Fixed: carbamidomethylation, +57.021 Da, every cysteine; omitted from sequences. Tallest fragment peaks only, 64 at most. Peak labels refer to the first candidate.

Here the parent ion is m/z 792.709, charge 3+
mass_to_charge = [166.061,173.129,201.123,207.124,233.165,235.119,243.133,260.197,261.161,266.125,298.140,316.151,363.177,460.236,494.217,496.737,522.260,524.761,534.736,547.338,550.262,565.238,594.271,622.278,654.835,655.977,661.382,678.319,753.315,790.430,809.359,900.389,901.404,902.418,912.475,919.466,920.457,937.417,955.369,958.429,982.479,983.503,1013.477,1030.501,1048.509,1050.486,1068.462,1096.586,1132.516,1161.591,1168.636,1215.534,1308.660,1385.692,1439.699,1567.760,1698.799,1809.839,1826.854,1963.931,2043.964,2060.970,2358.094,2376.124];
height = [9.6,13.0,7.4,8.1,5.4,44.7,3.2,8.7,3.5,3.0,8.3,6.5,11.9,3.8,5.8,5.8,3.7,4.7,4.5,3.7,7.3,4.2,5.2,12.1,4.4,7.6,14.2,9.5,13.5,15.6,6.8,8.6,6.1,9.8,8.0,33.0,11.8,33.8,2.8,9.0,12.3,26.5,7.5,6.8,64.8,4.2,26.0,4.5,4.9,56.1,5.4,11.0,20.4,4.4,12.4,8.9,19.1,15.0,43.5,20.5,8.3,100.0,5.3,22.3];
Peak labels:
m/z 173.129: a2
m/z 201.123: b2
m/z 207.124: int PH-CO
m/z 233.165: int FL-CO
m/z 235.119: int PH
m/z 243.133: int LE
m/z 260.197: y2
m/z 261.161: int FL
m/z 266.125: int HQ
m/z 298.140: b3-H2O
m/z 316.151: b3
m/z 363.177: int PHQ
m/z 460.236: y7^2
m/z 494.217: int PHQM
m/z 524.761: y8^2
m/z 534.736: b9^2
m/z 547.338: y4
m/z 550.262: b5
m/z 622.278: int PHQMQ
m/z 654.835: y10^2
m/z 661.382: y5
m/z 678.319: b6
m/z 753.315: int PHQMQM
m/z 790.430: y6
m/z 809.359: b7
m/z 919.466: y7
m/z 937.417: b8
m/z 1030.501: y8-H2O
m/z 1048.509: y8
m/z 1068.462: b9
m/z 1161.591: y9
m/z 1215.534: b10
m/z 1308.660: y10
m/z 1439.699: y11
m/z 1567.760: y12
m/z 1698.799: y13
m/z 1809.839: y14-NH3
m/z 1826.854: y14
m/z 1963.931: y15
m/z 2043.964: y16-NH3
m/z 2060.970: y16
m/z 2376.124: prec
Candidates, best first:
* ISDPHQMQMFLEEENRMLK: very strong
PTMs: none
Elemental formula: C101H162N28O32S3
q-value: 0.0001
Protein match: Archaeal thermosome (ths5, A0A060HJE7)
Position in protein: 264-282
Protein's organism: Nitrososphaera viennensis
Order not fixed by the main ion series: I1-S2, R16-M17, L18-K19

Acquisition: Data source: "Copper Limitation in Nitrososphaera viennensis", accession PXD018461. Sample: Nitrososphaera viennensis EN76. Conditions of this sample: strain: EN76; material: cells; treatment: copper limitation (TETA chelator); time: 13 days; extract: TRIzol protein extract. Digestion: trypsin. Data were collected on Q Exactive Plus. Multiply charged fragments may be listed at their singly charged m/z, since the data were charge-deconvoluted.